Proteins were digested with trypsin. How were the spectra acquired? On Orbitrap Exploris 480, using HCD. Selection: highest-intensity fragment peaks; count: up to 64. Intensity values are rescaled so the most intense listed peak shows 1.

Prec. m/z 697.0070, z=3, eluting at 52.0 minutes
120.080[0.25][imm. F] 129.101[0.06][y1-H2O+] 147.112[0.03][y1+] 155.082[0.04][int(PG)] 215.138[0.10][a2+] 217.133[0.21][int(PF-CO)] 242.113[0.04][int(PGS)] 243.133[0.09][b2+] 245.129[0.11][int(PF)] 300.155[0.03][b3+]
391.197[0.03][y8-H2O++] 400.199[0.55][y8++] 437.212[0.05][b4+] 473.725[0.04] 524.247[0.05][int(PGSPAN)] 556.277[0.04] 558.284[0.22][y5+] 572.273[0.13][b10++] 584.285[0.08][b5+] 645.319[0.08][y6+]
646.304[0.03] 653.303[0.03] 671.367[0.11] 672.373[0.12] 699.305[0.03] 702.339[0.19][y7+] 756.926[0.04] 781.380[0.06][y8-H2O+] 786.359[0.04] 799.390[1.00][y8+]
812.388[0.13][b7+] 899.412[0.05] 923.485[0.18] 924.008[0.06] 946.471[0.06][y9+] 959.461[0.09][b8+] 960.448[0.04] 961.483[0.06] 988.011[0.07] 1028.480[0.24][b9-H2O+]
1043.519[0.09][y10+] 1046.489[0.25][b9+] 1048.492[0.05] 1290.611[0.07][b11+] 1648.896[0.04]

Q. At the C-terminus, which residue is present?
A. K (lysine).

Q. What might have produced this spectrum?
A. LEGHFLDFSPFPGSPANEK (high, 99%)